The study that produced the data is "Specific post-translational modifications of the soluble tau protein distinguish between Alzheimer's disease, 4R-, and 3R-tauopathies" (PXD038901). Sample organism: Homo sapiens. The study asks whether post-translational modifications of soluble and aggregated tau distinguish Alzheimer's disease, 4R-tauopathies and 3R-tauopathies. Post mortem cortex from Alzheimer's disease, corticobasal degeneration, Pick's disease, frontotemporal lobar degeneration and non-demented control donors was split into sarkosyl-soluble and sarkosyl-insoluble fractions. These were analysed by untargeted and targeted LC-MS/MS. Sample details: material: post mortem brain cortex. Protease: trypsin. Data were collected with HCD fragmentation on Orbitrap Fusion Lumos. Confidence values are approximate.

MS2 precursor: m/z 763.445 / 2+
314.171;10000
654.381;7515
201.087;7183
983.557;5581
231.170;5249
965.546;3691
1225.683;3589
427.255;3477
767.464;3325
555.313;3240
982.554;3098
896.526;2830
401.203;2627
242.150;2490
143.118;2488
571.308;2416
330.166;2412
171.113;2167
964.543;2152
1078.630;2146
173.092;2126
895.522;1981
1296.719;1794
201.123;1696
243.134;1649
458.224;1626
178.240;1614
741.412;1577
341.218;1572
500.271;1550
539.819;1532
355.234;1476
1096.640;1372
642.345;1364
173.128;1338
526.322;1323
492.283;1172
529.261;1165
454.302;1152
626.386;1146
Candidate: AELLQVLQSLEAVL
Confidence in the match: near certain, 99%
Chemical formula: C69H120N16O22
Matched intensity: 71%
Bonds covered: 9 of 13
Source protein: Basement membrane-specific heparan sulfate proteoglycan core protein (HSPG2, P98160)
Position in protein: 680-693
Taxon: Homo sapiens
Termini: one end was not made by the enzyme
Ions assigned: 231.170 (y2) | 201.087 (b2) | 314.171 (b3) | 427.255 (b4) | 555.313 (b5) | 654.381 (b6) | 767.464 (b7) | 895.522 (b8) | 982.554 (b9) | 526.322 (y5-H2O) | 741.412 (y7-H2O) | 964.543 (b9-H2O) | 173.092 (a2) | 626.386 (a6) | 143.118 (internal AV-CO) | 171.113 (internal AV) | 173.128 (internal SL-CO) | 201.123 (internal SL) | 242.150 (internal LQ) | 243.134 (internal EL) | 330.166 (internal SLE) | 341.218 (internal LQV) | 355.234 (internal LLQ) | 401.203 (internal SLEA) | 454.302 (internal LLQV) | 458.224 (internal QSLE)